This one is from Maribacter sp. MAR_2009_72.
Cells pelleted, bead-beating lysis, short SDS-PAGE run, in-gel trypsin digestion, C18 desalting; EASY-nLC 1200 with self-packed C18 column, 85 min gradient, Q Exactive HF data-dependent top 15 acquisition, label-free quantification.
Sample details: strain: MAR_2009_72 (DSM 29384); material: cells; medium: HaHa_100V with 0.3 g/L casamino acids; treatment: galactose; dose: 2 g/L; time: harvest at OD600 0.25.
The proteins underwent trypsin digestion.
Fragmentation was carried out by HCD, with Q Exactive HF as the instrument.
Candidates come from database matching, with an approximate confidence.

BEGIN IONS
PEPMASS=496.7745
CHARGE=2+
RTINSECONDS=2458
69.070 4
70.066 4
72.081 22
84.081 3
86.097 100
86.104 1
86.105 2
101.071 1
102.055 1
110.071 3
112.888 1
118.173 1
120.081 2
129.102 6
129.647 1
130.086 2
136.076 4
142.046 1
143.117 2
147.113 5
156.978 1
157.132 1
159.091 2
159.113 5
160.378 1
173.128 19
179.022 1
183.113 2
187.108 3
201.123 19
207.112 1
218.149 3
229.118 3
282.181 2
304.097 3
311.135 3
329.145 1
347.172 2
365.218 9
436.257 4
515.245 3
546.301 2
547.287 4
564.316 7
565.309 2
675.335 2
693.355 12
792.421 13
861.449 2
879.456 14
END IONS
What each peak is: imm(V) (72.081); imm(K-NH3) (84.081); imm(L/I) (86.097); imm(Q) (101.071); imm(E) (102.055); imm(F) (120.081); y1-H2O (129.102); y1-NH3 (130.086); y1 (147.113); int SV-CO (159.113); a2 (173.128); b2-H2O (183.113); int SV (187.108); b2 (201.123); y2 (218.149); int VE (229.118); b3-H2O (282.181); int EQA-H2O (311.135); int EQA (329.145); int QAF (347.172); y3 (365.218); y4 (436.257); y5-NH3 (547.287); y5 (564.316); y6 (693.355); y7 (792.421); y8-H2O (861.449); y8 (879.456)
Match: ISVEQAFAK
Estimated confidence: 99%
Calculated mass: 991.5338 Da; Mass error: +0.6 ppm; Explained intensity: 86%; Backbone bonds with an ion: 8 of 8; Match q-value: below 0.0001; Measured neutral mass: 991.534 Da; Order taken from the database: none